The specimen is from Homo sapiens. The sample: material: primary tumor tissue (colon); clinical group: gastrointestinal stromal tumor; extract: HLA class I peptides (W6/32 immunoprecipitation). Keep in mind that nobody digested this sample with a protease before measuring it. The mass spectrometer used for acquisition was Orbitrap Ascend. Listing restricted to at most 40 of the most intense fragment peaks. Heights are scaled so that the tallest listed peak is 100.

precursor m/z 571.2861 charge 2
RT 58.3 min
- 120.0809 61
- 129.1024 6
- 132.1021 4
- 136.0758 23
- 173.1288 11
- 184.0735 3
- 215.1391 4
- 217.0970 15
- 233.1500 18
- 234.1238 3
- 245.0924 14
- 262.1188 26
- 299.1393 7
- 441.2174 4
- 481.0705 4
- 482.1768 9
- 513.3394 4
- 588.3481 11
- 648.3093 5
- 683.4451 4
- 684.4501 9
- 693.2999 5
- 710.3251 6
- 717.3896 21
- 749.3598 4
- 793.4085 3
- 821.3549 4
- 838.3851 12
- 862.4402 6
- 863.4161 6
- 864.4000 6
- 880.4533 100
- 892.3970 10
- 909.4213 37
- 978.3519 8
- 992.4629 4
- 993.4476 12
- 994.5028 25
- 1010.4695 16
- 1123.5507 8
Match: FNYERQATL
Assignment confidence: 0.99
Mods: none
Formula: C51H76N14O16
Calculated mass: 1140.5564 Da
Share of listed intensity explained: 78%
Bond coverage: 8 of 8
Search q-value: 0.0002
Source protein: Mast/stem cell growth factor receptor Kit (KIT, P10721)
Residues: 267-275
Organism: Homo sapiens
Observed mass: 1140.558 Da
Order taken from the database: none
Ion assignments: 120.0809 -> imm(F) | 132.1021 -> y1 | 136.0758 -> imm(Y) | 215.1391 -> y2-H2O | 233.1500 -> y2 | 234.1238 -> a2 | 245.0924 -> b2-NH3 | 262.1188 -> b2 | 588.3481 -> y5 | 693.2999 -> b5-NH3 | 710.3251 -> b5 | 717.3896 -> y6 | 821.3549 -> b6-NH3 | 838.3851 -> b6 | 862.4402 -> y7-H2O | 880.4533 -> y7 | 892.3970 -> b7-NH3 | 909.4213 -> b7 | 992.4629 -> b8-H2O | 993.4476 -> b8-NH3 | 994.5028 -> y8 | 1010.4695 -> b8